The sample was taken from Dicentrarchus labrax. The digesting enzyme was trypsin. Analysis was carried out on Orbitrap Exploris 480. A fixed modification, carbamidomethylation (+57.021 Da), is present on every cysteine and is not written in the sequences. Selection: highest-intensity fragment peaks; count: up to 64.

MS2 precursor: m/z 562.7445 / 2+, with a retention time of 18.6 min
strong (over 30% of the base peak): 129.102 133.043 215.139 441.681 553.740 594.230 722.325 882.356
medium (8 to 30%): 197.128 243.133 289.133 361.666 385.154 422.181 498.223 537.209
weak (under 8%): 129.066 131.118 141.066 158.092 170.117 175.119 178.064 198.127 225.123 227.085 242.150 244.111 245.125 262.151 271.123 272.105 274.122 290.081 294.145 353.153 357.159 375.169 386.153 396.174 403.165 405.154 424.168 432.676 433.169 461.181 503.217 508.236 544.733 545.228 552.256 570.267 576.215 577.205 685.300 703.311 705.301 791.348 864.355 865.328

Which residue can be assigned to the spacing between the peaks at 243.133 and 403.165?
The residue mass of cysteine (C) with carbamidomethylation is 160.031, which matches the gap of 160.032.

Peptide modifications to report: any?
Modifications to report: none.

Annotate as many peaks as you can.
133.043,immonium C(cam)
158.092,y1-NH3
175.119,y1
215.139,a2
225.123,b2-H2O
243.133,b2
245.125,y2-NH3
262.151,y2
274.122,int. LC
289.133,int. CK
353.153,y6-NH3²⁺
361.666,y6²⁺
375.169,a3
385.154,b3-H2O
403.165,b3
405.154,y3-NH3
422.181,y3
432.676,y7-H2O²⁺
433.169,y7-NH3²⁺
441.681,y7²⁺
461.181,int. CKGD
498.223,y8²⁺
537.209,y4
553.740,precursor-H2O²⁺
570.267,b5-H2O
576.215,y5-H2O
577.205,y5-NH3
594.230,y5
685.300,b6-H2O
703.311,b6
705.301,y6-NH3
722.325,y6
865.328,y7-NH3
882.356,y7

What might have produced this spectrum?
ELCKGDCSR (high, 99%)

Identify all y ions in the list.
y1, y2, y3, y4, y5, y6, y7 and y8.

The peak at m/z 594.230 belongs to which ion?
It is y5 at m/z 594.230: the last 5 residues (GDCSR), charge 1+.

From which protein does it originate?
Serotransferrin (A0A8C4EL87), residues 235 to 243; it is shared, with other genes numbering 6.

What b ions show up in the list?
b2, b3 and b6.